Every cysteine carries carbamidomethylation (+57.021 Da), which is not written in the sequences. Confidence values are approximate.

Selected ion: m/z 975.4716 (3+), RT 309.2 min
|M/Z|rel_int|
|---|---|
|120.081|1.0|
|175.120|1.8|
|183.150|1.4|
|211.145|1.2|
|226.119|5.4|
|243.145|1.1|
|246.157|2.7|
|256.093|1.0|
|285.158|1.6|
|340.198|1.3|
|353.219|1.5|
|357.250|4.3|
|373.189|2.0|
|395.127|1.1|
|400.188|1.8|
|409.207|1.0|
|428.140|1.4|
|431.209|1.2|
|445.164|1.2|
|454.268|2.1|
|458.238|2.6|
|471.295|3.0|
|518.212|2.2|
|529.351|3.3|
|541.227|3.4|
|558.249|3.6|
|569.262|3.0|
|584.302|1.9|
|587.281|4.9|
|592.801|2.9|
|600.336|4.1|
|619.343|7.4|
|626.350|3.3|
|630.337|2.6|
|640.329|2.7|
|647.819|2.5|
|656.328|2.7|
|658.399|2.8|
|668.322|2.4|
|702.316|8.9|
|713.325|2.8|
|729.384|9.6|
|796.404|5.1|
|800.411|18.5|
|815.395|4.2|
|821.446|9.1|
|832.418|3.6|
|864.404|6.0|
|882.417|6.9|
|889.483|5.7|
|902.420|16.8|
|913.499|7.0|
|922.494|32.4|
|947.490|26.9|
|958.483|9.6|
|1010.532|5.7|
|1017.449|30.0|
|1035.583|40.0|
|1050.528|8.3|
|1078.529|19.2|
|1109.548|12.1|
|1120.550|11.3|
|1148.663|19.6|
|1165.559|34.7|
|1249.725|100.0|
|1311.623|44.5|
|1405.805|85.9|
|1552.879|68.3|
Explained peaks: 357.250 is y3, 471.295 is y4, 600.336 is y5, 729.384 is y6, 800.411 is y7, 947.490 is y8, 1078.529 is y9, 1165.559 is y10, 445.164 is b5, 558.249 is b6, 1311.623 is b12, 656.328 is b12^2, 454.268 is y4-17, 256.093 is b3-18, 428.140 is b5-17, 541.227 is b6-17, 647.819 is b12-17^2, 285.158 is int. GNI, 120.081 is imm. F
ID: DSAGNIQCRPIVSTIM(ox)SMFAEENPLK
Confidence: 90%
Monoisotopic mass: 2923.3878 Da
Precursor mass error: +1.8 ppm
Bonds covered: 11 of 25
Order taken from the database: D1-N5, Q7-V12, S13-M16, P24-K26
Probable second peptide in the scan: YPNKYESIIATLCENLDSLDEPDAR [z=3] - 175.120 is y1, 246.157 is y2, 458.238 is y4, 587.281 is y5, 815.395 is y7, 902.420 is y8, 1017.449 is y9

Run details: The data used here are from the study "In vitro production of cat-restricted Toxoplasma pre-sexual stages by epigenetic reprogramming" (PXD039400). Species in the dataset: Homo sapiens and Toxoplasma gondii RH. Enzyme used for proteolysis: trypsin. Mass spectrometer used: Q Exactive HF.